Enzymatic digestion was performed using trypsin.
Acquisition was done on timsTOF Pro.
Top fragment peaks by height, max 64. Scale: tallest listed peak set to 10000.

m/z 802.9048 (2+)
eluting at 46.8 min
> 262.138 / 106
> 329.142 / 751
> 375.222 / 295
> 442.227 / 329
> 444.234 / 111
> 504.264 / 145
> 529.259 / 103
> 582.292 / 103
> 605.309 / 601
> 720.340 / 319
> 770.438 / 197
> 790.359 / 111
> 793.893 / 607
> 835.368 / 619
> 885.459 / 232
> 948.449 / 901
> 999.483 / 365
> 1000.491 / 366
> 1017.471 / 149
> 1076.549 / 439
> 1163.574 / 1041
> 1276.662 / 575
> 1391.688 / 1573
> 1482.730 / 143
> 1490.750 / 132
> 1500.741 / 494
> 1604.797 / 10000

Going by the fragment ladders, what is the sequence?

Precursor m/z = 802.9048, charge = 2+, neutral mass = 1603.795 Da.

y ladder, starting at 19.018 for water plus a proton, read from the C-terminus:
y2 262.138: +243.120 = a gap consistent with D + K, or G + W, or R + S
y3 375.222: +113.084 = L/I
y4 504.264: +129.042 = E
y5 605.309: +101.045 = T
y6 720.340: +115.031 = D
y7 835.368: +115.028 = D
y8 948.449: +113.081 = L/I
y9 1076.549: +128.100 = K
y10 1163.574: +87.025 = S
y11 1276.662: +113.088 = L/I
y12 1391.688: +115.026 = D
y13 1490.750: +99.062 = V
Last y -> MH+ (whole peptide): 114.05 = N

b fragments, read from the N-terminus, starting with one proton (1.007):
b? 329.142: +328.135 = unidentified residues
b? 442.227: +113.085 = L/I
b? 529.259: +87.032 = S
b? 770.438: +241.179 = a gap consistent with K + L/I
b? 885.459: +115.021 = D
b? 1000.491: +115.032 = D

Combined: NVDLSKLDDTEL{243.120}. These steps give only the mass of each gap. Read L as L or I.

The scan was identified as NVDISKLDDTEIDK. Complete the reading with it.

The gap of 243.120 is DK, calculated 243.122.
Whole peptide: calculated 1603.794 Da, measured 1603.795.

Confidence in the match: 99%
Peak annotations:
| m/z | ion |
|---|---|
| 262.138 | y2 |
| 375.222 | y3 |
| 504.264 | y4 |
| 605.309 | y5 |
| 720.340 | y6 |
| 835.368 | y7 |
| 948.449 | y8 |
| 1076.549 | y9 |
| 1163.574 | y10 |
| 582.292 | y10(2+) |
| 1276.662 | y11 |
| 1391.688 | y12 |
| 1490.750 | y13 |
| 329.142 | b3 |
| 442.227 | b4 |
| 529.259 | b5 |
| 770.438 | b7 |
| 885.459 | b8 |
| 1000.491 | b9 |
| 793.893 | precursor-18(2+) |
| 1604.797 | precursor |